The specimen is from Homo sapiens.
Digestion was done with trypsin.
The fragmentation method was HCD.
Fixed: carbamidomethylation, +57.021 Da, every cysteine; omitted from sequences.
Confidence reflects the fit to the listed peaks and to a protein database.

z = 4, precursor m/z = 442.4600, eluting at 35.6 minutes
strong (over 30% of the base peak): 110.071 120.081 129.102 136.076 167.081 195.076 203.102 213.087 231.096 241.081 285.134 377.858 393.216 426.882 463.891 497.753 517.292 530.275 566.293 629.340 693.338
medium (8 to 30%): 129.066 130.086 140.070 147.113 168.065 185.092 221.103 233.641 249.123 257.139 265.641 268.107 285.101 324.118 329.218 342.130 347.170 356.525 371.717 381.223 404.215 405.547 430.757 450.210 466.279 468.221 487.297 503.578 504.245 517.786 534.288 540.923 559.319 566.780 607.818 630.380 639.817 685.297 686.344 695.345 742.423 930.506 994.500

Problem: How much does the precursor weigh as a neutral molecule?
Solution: It is 1765.811 Da, since (m/z − 1.00728) × 4 gives that value.

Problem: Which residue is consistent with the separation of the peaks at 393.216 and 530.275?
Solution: The peaks are 137.059 apart, matching histidine (H) with residue mass 137.059.

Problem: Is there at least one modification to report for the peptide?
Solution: The answer is yes: oxidation on M12.

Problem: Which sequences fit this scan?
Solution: EETEFHSTLYHM(ox)VK [probable, 90%]

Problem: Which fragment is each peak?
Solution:
147.113 y1+
393.216 y3+
530.275 y4+
265.641 y4++
693.338 y5+
347.170 y5++
994.500 y8+
497.753 y8++
377.858 y9+++
639.817 y10++
426.882 y10+++
503.578 y12+++
129.102 y1-H2O+
130.086 y1-NH3+
329.218 y3-CH4SO+
466.279 y4-CH4SO+
233.641 y4-CH4SO++
629.340 y5-CH4SO+
742.423 y6-CH4SO+
930.506 y8-CH4SO+
607.818 y10-CH4SO++
241.081 b2-H2O+
342.130 b3-H2O+
231.096 a2+
257.139 int. FH-CO
285.101 int. HM(ox)
285.134 int. FH
110.071 imm. H
120.081 imm. F
136.076 imm. Y